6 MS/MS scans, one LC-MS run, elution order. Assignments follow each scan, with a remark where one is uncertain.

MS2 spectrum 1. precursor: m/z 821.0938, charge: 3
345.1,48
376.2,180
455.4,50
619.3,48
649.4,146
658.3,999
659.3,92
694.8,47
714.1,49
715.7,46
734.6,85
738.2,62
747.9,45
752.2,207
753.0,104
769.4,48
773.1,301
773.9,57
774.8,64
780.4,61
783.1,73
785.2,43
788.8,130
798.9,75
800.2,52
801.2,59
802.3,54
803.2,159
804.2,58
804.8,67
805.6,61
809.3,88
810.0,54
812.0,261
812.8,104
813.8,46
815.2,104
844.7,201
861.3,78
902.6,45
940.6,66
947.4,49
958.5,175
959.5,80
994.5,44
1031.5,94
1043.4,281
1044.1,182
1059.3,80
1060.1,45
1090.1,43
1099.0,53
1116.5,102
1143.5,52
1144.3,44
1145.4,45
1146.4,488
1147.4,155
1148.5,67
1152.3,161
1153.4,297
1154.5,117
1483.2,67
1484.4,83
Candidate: (+229.16)-DEALDEEN(+0.98)K(+229.16)PGGQQDK(+229.16) (prob. 90%); else (+229.16)-DEALDEENK(+229.16)PGGQ(+0.98)QDK(+229.16) (prob. 5%)
Same sequence; the site is what is uncertain.
Modifications: a TMT 6/10/11-plex tag on the N-terminus, deamidation on N8, a TMT 6/10/11-plex tag on K9 and a TMT 6/10/11-plex tag on K16; Molecular formula: C95[13C]12H172N23[15N]3O39; Precursor mass error: +0.3 ppm; Bonds covered: 10 of 15; Source protein: Microtubule-associated protein 1A (Map1a, Q9QYR6); Protein positions: 1376-1391; Order taken from the database: A3-L4, P10-Q13, Q14-D15
Identified fragments for the leading candidate:
345.1,b1
376.2,y1
619.3,y3
649.4,y8-H2O++
658.3,b4 or y8++
752.2,b9++
780.4,y10++
815.2,prec-H2O+++
844.7,y11++
902.6,y12++
958.5,y7
959.5,y7 iso1
994.5,y14++
1031.5,b7
1043.4,b15++
1059.3,y15++
1146.4,b8
1147.4,b8 iso1

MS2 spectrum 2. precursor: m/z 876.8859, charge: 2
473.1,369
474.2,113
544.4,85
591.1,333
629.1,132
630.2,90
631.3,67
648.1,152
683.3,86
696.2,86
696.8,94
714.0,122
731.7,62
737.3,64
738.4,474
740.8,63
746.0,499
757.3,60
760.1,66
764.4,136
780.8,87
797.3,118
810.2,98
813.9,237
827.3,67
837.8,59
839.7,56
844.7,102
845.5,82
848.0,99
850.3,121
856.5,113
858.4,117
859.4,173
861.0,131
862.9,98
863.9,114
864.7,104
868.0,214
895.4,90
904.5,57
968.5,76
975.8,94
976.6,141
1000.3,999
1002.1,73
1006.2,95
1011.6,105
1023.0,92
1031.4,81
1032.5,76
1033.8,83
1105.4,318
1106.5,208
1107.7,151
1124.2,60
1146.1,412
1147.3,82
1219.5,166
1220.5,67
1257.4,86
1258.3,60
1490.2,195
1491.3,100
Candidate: (+229.16)-EAAQMDMVNDGVED (prob. 75%); else something unlisted (prob. 25%)
Identified fragments:
473.1,a3
629.1,b4
648.1,y6
760.1,b5
858.4,b6-NH3
868.0,prec-H2O++
1006.2,b7
1105.4,b8
1106.5,b8 iso1
1124.2,y10
1219.5,b9
1220.5,b9 iso1

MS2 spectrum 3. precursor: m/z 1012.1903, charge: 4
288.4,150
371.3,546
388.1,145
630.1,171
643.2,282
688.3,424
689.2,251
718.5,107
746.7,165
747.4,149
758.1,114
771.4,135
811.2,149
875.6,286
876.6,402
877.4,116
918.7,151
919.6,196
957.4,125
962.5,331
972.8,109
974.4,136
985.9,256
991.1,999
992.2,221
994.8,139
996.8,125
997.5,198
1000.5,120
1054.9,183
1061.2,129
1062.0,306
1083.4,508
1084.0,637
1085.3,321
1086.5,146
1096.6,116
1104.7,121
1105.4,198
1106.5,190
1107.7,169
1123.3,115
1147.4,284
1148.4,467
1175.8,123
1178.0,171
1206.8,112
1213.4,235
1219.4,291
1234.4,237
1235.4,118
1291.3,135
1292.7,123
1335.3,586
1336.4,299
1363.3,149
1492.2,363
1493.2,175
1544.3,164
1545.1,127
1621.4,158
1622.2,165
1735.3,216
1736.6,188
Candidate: (+229.16)-IQQFDDEEEEEEEGQGSAESDGEYGAWQGSQPVR via the M+1 peak (prob. 85%); else something unlisted (prob. 15%)
Modifications: a TMT 6/10/11-plex tag on the N-terminus; Molecular formula: C166[13C]4H247N44[15N]O70; Bonds covered: 15 of 33; Source protein: Serine/threonine-protein phosphatase 6 regulatory subunit 1 (Ppp6r1, Q7TSI3); Protein positions: 617-650; Order taken from the database: I1-E7, A18-Y24, G25-A26, G29-Q31, P32-R34
Identified fragments:
371.3,y3
643.2,y6
771.4,y7
918.7,y17++
957.4,y8
962.5,y18++
991.1,y19++
1054.9,y20++
1083.4,y21++
1085.3,y10
1104.7,b17++
1105.4,b7
1148.4,y22++
1234.4,b8
1235.4,b8 iso1
1363.3,b9
1621.4,b11

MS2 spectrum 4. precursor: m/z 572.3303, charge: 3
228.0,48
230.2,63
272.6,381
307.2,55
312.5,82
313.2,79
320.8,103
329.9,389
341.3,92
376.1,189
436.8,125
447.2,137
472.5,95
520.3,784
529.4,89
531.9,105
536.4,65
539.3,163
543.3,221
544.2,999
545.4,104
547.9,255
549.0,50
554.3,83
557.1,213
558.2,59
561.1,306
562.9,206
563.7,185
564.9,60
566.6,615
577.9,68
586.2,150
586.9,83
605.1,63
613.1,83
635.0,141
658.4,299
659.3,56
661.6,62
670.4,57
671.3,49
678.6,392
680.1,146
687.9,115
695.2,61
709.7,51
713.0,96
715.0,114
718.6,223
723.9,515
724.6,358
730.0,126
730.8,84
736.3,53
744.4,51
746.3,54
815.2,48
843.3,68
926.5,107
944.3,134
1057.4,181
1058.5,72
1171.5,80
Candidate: NLINQM(+15.99)LTINPAK(+229.16) (prob. 99%)
Modifications: oxidation on M6 and a TMT 6/10/11-plex tag on K13; Molecular formula: C72[13C]4H132N19[15N]O22S; Precursor mass error: +2.4 ppm; Bonds covered: 8 of 12; Order taken from the database: N1-L2, N4-L7
Identified fragments:
228.0,b2
272.6,y3++
313.2,a3
329.9,y4++
376.1,y1
436.8,y6++
447.2,y2
472.5,b8++
520.3,b9-H2O++
529.4,b9++
544.2,y3
586.2,b10++
635.0,b11++
658.4,y4
659.3,y4 iso1
670.4,b12++
687.9,y10++
744.4,y11++
843.3,b7
944.3,b8
1057.4,b9
1058.5,b9 iso1
1171.5,b10

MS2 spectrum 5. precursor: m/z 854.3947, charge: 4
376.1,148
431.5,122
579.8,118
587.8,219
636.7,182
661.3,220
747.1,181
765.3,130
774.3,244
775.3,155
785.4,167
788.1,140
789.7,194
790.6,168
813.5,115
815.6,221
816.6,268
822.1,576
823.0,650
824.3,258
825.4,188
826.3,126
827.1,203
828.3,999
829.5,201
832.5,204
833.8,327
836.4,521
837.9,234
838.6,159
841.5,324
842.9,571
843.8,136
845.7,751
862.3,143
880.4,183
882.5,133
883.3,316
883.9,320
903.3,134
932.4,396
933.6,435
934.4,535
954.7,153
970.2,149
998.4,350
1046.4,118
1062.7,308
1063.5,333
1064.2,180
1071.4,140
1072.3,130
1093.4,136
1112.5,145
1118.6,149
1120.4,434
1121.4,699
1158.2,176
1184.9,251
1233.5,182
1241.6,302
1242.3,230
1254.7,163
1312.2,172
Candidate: (+229.16)-QGMDLSANQDEETDQETFQLEIDRDTR via the M+1 peak (prob. 65%); else (+229.16)-QGMDLSANQDEETDQ(+0.98)ETFQLEIDRDTR (prob. 10%); else (+229.16)-QGMDLSANQDEETDQETFQ(+0.98)LEIDRDTR (prob. 10%); else something unlisted (prob. 15%)
Source protein: Fascin (Fscn1, Q61553); Protein positions: 277-303
Identified fragments for the leading candidate:
661.3,b4
774.3,b5
828.3,y20+++
882.5,b14++
883.3,y14++
932.4,b7
934.4,y15++
998.4,y16++
1046.4,b8
1062.7,y17++
1120.4,y18++
1184.9,y19++
1241.6,y20++

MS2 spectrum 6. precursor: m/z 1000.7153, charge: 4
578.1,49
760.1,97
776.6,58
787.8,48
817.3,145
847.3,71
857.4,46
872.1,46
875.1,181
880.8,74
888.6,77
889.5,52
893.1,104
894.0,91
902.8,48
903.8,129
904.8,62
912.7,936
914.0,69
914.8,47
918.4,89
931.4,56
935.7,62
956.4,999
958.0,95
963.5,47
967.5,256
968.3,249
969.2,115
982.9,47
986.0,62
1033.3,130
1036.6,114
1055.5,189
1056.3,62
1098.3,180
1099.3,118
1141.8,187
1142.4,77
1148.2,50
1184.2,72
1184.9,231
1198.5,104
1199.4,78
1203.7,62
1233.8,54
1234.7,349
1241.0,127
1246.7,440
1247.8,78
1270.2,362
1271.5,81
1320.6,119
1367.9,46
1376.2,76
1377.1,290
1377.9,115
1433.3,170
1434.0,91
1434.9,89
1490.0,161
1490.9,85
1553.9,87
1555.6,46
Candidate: (+229.16)-AAC(+57.02)EQLHQQQQQQQEETTAATLLLQGEEEGEED via the M+1 peak (prob. 55%); else (+229.16)-AAC(+57.02)EQ(+0.98)LHQQQQQQQEETTAATLLLQGEEEGEED (prob. 10%); else something unlisted (prob. 35%)
The 1 Da shift has two readings: isotope or deamidation.
Identified fragments for the leading candidate:
578.1,y5
776.6,b11++
893.1,y8
1033.3,b15++
1148.2,b17++
1198.5,b18++
1320.6,b21++
1377.1,b22++
1433.3,b23++
1490.0,b24++
1553.9,b25++

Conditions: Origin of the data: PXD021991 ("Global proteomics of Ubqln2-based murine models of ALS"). The study's record names Homo sapiens and Mus musculus. The study asks how loss or mutation of the proteasome shuttle UBQLN2, linked to familial ALS/FTD, changes the proteome of mouse neural tissue. This dataset is one TMT10-plex of hippocampus from Ubqln2 knockout and wild-type littermate male mice. It was split into 12 high-pH reversed-phase fractions, each analysed by SPS-MS3. Urea lysis, reduction/alkylation, methanol-chloroform precipitation, LysC/trypsin digestion, TMT10-plex labelling, basic-pH reversed-phase fractionation (12 fractions), nanoLC C18 with SPS-MS3 on an Orbitrap Fusion. Sample conditions: material: hippocampus; tmt channels: Ubqln2 knockout and wild type littermates mixed; method: TMT10-plex SPS-MS3, Orbitrap Fusion; fraction: 4. Proteolytic enzyme: trypsin. Fragmentation | CID. Fragment masses are of low resolution, good to about 0.5 m/z.